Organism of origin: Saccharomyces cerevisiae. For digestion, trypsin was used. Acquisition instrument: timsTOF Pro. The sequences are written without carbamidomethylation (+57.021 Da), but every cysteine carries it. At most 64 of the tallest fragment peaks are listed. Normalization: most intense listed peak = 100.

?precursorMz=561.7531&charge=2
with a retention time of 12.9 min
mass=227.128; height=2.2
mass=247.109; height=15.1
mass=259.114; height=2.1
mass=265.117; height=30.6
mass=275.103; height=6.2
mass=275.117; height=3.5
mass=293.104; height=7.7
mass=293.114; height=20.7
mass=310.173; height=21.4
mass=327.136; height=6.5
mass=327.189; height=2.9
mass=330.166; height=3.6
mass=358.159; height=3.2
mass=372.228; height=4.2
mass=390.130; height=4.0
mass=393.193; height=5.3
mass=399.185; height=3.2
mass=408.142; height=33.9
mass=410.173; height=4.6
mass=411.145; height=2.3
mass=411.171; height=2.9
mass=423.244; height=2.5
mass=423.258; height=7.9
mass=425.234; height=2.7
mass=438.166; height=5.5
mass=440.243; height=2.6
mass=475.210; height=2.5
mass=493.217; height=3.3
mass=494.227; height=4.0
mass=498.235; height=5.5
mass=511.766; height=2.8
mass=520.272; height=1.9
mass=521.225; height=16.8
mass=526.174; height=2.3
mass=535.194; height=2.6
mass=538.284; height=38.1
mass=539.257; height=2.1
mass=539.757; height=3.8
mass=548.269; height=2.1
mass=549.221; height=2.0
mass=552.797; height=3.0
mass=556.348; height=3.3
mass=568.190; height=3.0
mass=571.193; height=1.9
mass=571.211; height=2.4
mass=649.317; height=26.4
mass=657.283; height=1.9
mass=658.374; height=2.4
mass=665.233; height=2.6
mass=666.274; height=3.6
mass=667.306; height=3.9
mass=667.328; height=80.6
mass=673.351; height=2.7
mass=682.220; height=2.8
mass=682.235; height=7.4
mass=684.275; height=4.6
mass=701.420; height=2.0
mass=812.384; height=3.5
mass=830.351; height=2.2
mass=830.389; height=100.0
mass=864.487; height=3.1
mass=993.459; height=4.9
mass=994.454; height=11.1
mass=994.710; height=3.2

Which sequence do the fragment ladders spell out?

The neutral mass of the precursor (m/z 561.7531, 2+) is 1121.492 Da.

y series read C-terminus first; origin at water plus a proton (19.018):
y2 310.173: +291.155 = a gap, perhaps K + Y
y3 423.258: +113.085 = L/I
y4 538.284: +115.026 = D
y5 667.328: +129.044 = E
y6 830.389: +163.061 = Y
y7 993.459: +163.070 = Y
Gap from the last y ion to MH+: 129.04 = E

The steps fix EYYEDL[291.155 Da], where a mass stands for residues that they leave open. L is written for L/I.

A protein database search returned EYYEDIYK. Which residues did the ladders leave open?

YK accounts for the 291.155 gap (calc. 291.158).
Its calculated mass is 1121.492 Da, and the precursor gives 1121.492.

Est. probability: 99%
Assignments: 265.117 a2, 275.103 b2-H2O, 293.114 b2, 310.173 y2, 358.159 int. EDI, 423.258 y3, 438.166 b3-H2O, 520.272 y4-H2O, 521.225 int. YEDI, 538.284 y4, 649.317 y5-H2O, 667.328 y5, 682.235 b5-H2O, 812.384 y6-H2O, 830.389 y6, 993.459 y7